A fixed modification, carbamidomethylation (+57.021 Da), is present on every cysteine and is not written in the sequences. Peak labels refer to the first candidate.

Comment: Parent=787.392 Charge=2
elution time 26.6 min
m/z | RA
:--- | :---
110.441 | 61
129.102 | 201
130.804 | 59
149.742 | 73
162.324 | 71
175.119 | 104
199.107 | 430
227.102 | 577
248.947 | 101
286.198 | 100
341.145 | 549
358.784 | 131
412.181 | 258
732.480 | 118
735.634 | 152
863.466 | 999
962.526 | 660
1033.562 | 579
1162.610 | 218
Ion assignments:
* 863.466 = y8
* 962.526 = y9
* 1033.562 = y10
* 227.102 = b2
* 341.145 = b3
* 199.107 = a2
* 412.181 = b4
* 1162.610 = y11
* 175.119 = y1
Proposed peptide: PENAEAVSATLTTNR 99%
Intensity explained: 80%
Backbone bonds with an ion: 7 of 14
Termini: one end was not made by the enzyme
Stretches of unproven order: P1-E2, S8-N14

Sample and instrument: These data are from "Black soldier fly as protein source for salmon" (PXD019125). Source species: Salmo salar. The sample: material: skin mucus; time: 7 weeks of feeding. The peptides result from digestion with trypsin. Instrument: Q Exactive (fragmentation by HCD).